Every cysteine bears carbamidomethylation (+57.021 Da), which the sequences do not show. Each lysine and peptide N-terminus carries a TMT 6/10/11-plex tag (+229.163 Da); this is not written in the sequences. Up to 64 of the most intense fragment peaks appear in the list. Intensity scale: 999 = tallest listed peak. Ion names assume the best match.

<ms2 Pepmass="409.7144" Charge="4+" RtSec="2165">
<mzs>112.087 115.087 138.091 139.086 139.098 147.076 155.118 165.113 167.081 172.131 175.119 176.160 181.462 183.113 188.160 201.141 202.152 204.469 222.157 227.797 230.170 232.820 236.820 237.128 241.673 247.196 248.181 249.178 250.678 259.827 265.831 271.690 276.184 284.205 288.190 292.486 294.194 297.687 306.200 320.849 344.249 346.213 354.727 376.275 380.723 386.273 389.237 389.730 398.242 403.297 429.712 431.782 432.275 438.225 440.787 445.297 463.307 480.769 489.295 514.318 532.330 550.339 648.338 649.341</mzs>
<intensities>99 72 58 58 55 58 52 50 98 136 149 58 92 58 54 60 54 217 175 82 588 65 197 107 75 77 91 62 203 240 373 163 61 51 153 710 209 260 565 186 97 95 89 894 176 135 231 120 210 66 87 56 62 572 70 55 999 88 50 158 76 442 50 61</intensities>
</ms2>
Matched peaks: y1 376.28, y2 463.31, y3 550.34, b1 386.27, b2^2 271.69, b2^3 181.46, b3^3 237.13, y2-H2O 445.30, y3-H2O 532.33, b3-H3PO4^2 306.20, b4-H3PO4^2 354.73, b5-H3PO4^2 438.23, imm. R-NH3 112.09, intact tag 230.17
Hits:
1. RRS[+79.9663]PS[+79.9663]LSSK: confident, 98%
Formula: C57[13C]8H118N18[15N]2O24P2; Precursor mass error: -1.7 ppm; Organism: Homo sapiens; Measured neutral mass: 1634.828 Da; Stretches of unproven order: P4-L6

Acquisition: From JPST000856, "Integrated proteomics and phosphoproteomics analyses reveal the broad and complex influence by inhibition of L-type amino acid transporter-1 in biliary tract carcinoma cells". Sample source (organism): Homo sapiens. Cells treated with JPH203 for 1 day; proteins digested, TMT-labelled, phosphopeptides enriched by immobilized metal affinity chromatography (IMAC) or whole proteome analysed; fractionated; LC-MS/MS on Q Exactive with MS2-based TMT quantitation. Conditions of this sample: strain: KKU-213; material: biliary tract cancer cells; extract: IMAC phosphopeptide enrichment. For digestion, trypsin was used. MS instrument: Q Exactive.